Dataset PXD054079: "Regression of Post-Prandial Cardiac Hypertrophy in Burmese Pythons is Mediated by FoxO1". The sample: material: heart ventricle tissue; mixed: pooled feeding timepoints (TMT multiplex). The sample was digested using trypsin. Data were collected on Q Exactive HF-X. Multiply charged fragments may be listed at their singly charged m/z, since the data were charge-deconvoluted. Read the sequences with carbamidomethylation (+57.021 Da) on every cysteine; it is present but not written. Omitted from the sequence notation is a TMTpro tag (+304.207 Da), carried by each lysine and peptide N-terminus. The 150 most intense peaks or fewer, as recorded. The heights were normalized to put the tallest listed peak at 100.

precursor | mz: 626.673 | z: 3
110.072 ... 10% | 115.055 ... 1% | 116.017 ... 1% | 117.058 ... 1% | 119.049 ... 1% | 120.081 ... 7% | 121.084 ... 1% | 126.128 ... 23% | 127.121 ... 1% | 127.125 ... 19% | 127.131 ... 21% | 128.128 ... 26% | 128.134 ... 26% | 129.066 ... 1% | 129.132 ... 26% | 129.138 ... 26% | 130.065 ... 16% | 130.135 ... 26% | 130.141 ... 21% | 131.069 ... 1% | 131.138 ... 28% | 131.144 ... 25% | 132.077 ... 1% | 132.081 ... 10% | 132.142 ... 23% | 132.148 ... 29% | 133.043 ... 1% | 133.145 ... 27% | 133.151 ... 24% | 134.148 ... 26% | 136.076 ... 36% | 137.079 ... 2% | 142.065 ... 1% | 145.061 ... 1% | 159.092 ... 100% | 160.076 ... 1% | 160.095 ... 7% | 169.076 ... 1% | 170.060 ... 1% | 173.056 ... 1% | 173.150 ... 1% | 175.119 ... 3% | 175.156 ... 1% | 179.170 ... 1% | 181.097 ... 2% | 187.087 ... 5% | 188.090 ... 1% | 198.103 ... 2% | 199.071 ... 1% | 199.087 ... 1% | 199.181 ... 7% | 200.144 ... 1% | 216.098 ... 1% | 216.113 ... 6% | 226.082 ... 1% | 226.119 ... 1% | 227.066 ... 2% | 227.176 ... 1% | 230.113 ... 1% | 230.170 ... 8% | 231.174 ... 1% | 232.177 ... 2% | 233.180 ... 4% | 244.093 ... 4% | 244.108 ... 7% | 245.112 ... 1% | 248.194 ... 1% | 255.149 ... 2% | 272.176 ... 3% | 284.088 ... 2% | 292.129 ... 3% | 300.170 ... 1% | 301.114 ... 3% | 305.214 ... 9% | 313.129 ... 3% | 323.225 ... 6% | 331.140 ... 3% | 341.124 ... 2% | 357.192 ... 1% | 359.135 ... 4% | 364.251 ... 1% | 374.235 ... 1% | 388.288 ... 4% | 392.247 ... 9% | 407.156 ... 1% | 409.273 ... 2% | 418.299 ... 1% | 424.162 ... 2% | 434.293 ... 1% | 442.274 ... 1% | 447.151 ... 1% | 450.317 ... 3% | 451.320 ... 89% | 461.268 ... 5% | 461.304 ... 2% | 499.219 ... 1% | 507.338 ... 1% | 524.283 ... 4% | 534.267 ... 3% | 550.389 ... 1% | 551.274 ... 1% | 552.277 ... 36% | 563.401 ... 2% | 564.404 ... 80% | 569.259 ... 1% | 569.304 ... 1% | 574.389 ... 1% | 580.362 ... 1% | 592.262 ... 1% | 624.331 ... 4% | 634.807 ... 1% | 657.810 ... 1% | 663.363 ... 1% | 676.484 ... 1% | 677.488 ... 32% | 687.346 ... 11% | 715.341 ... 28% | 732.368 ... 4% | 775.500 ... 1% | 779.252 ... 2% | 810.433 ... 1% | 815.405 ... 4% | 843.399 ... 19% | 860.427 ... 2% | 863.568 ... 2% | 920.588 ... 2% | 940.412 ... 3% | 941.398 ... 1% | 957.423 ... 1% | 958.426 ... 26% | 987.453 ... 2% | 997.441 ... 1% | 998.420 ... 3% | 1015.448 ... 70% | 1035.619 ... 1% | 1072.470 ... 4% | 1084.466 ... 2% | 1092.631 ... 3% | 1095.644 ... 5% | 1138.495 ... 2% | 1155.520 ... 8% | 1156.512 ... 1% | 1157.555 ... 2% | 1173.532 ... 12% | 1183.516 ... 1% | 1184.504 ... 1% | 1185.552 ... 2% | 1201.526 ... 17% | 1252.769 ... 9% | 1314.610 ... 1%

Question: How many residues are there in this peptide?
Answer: 10 residues.

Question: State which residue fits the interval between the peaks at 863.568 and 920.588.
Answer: The gap comes to 57.020. The residue that fits is glycine (G), residue mass 57.021.

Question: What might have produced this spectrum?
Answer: SCYQDGWLIK, 99%

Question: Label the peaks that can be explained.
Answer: immonium W (159.092) | y1 (451.320) | y2 (564.404) | b6 (1015.448) | b2 (552.277) | immonium Y (136.076) | y3 (677.488) | tag reporter (132.148) | tag reporter (131.138) | b3 (715.341) | tag reporter (133.145) | tag reporter (129.138) | tag reporter (128.128) | tag reporter (129.132) | tag reporter (128.134) | tag reporter (130.135) | tag reporter (134.148) | b5 (958.426) | tag reporter (131.144) | tag reporter (133.151) | tag reporter (132.142) | tag reporter (126.128) | tag reporter (127.131) | tag reporter (130.141) | b4 (843.399) | tag reporter (127.125) | b7 (1201.526) | a7 (1173.532) | a3 (687.346) | b1 (392.247) | tag ion (305.214) | internal-GW (244.108) | internal-LI-CO (199.181) | immonium W M+1 (160.095) | internal-GW-CO (216.113) | internal-QD (244.093) | a2 (524.283) | a4 (815.405) | internal-DGW (359.135) | b2-H2O (534.267) | b6-NH3 (998.420) | internal-WL-CO (272.176) | b5-H2O (940.412) | internal-YQ (292.129) | internal-QDG (301.114) | y5 (920.588) | immonium Y M+1 (137.079) | y4 (863.568) | a6 (987.453) | y6 (1035.619) | internal-YQD (407.156) | b8 (1314.610) | internal-WL (300.170) | b5-NH3 (941.398) | internal-DG (173.056) | immonium C(cam) (133.043) | internal-GWL (357.192) | a1 (364.251) | y1-NH3 (434.293) | internal-LI (227.176) | b7-H2O (1183.516) | b7-NH3 (1184.504) | tag reporter (127.121) | b6-H2O (997.441) | internal-DG-CO (145.061) | internal-GW M+1 (245.112) | internal-QD-CO (216.098)

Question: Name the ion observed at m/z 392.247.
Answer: It is b1 at m/z 392.247: the first residue (S), charge 1+.